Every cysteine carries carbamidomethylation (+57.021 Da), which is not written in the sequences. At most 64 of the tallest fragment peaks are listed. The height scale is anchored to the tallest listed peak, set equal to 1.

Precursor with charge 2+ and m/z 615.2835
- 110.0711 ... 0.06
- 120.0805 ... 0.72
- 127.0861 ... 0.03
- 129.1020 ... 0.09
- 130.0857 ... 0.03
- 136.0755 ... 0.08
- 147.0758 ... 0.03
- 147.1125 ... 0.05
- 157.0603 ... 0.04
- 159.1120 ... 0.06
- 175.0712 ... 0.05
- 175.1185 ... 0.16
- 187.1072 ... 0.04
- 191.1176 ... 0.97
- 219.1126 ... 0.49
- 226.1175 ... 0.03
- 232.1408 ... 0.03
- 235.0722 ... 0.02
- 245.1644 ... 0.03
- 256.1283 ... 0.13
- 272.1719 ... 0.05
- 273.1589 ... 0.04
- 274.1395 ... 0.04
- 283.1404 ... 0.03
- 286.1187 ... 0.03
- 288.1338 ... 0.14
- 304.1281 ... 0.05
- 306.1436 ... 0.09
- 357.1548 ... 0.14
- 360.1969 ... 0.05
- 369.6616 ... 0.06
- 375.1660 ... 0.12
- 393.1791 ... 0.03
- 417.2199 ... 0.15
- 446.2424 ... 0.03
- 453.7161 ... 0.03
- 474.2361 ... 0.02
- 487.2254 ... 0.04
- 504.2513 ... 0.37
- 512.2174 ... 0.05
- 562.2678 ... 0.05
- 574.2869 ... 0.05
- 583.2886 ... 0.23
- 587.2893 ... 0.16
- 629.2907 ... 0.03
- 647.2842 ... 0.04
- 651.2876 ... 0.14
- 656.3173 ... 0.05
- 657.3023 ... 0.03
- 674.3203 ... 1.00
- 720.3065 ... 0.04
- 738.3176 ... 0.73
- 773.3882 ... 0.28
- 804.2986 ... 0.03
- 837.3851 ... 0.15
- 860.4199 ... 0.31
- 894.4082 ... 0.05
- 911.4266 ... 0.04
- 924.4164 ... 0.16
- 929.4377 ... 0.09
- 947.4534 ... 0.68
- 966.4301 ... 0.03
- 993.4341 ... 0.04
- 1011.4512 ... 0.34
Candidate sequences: {"AFSSVSM[Oxidation]SGGAGR": "99%"}
PTMs: oxidation on M7
Molecular formula: C49H80N16O19S
Monoisotopic mass: 1228.5506 Da
Intensity explained: 83%
Bonds covered: 10 of 12
Protein match: Keratin, type II cytoskeletal 4 (KRT4, P19013)
Protein's organism: Homo sapiens
Observed mass: 1228.552 Da
Residues the ladder does not order: A1-F2, G10-A11
Assigned peaks: [(120.08, "imm(F)"), (147.08, "int SS-CO"), (157.06, "int SS-H2O"), (159.11, "int SV-CO"), (175.07, "int SS"), (175.12, "y1"), (187.11, "int SV"), (191.12, "a2"), (219.11, "b2"), (232.14, "y2"), (235.07, "int SM[Oxidation]"), (256.13, "int SSV-H2O"), (274.14, "int SSV"), (288.13, "b3-H2O"), (306.14, "b3"), (360.20, "y4"), (369.66, "y8++"), (375.17, "b4-H2O"), (393.18, "b4"), (417.22, "y5"), (474.24, "b5-H2O"), (487.23, "y6-NH3"), (504.25, "y6"), (587.29, "y7-CH4SO"), (651.29, "y7"), (674.32, "y8-CH4SO"), (720.31, "y8-H2O"), (738.32, "y8"), (773.39, "y9-CH4SO"), (837.39, "y9"), (860.42, "y10-CH4SO"), (924.42, "y10"), (947.45, "y11-CH4SO"), (993.43, "y11-H2O"), (1011.45, "y11")]

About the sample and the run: The sample material stems from Homo sapiens. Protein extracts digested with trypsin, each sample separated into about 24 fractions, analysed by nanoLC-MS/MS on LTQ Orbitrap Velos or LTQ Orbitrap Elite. The fragments were produced by HCD.